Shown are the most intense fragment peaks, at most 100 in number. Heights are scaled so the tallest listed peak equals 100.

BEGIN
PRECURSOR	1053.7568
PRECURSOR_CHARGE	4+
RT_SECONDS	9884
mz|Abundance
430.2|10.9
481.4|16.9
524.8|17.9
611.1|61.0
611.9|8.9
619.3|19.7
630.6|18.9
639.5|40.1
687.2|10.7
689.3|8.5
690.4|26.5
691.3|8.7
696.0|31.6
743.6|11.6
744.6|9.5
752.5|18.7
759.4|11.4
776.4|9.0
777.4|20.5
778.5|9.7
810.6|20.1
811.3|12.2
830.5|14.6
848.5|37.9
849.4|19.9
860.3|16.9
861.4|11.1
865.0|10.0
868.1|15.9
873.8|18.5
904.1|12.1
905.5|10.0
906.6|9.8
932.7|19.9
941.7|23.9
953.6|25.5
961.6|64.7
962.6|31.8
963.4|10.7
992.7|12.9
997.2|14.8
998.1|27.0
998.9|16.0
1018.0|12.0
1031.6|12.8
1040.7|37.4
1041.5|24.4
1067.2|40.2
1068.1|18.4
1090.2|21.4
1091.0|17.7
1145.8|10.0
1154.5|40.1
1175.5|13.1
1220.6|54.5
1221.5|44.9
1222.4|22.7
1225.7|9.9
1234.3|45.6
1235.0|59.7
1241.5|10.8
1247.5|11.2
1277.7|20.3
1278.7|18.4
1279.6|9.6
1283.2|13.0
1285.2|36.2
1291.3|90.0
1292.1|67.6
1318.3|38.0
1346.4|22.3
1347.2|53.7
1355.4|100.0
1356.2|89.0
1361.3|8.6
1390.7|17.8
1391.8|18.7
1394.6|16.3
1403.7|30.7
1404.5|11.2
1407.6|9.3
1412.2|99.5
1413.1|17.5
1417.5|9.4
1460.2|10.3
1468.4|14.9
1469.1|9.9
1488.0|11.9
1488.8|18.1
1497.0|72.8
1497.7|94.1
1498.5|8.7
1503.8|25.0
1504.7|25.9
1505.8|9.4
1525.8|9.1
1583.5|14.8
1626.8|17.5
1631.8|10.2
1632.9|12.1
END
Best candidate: [TMT6plex]-ELFASALSNDLLQNC[Carbamidomethyl]QVSEEDGRGEPAM[Oxidation]ESSQIVSR - high, 99%
Chemical formula: C171[13C]4H284N49[15N]O66S2
Share of listed intensity explained: 45%
Cleavages seen: 22 of 35
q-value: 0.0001
Protein match: Pericentriolar material 1 protein (PCM1, Q15154)
Ion assignments: 689.3: y6, 776.4: y7, 905.5: y8, 1220.6: y11, 611.1: y11++, 810.6: y15++, 868.1: y16++, 997.2: y18++, 1040.7: y19++, 1090.2: y20++, 1234.3: y22++, 1291.3: y23++, 1355.4: y24++, 941.7: y25+++, 1468.4: y26++, 1525.8: y27++, 1285.2: y35+++, 619.3: b3, 690.4: b4, 777.4: b5, 848.5: b6, 961.6: b7, 1277.7: b10, 1390.7: b11, 1503.8: b12, 1631.8: b13, 1403.7: b23++, 1497.0: b25++, 830.5: b6-H2O, 759.4: b5-H2O or y7-NH3, 691.3: b4 isotope, 778.5: b5 isotope, 849.4: b6 isotope, 962.6: b7 isotope, 1221.5: y11 isotope, 1278.7: b10 isotope, 1391.8: b11 isotope, 1504.7: b12 isotope, 1632.9: b13 isotope

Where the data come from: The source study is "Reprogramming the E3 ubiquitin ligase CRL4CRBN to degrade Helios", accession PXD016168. The sample analysed here came from Homo sapiens. Sample conditions: run type: fraction series; strain: Jurkat; material: cells; health: T-cell acute lymphoblastic leukemia cell line; time: 4 hours; tmt channels: vehicle (DMSO) x3, ALV1 1 µM, ALV2 1 µM; fraction: 6. Proteolytic enzyme: trypsin. Fragment spectra were generated by CID and measured on Orbitrap Fusion Lumos. Expect fragment mass errors of up to 0.5 m/z.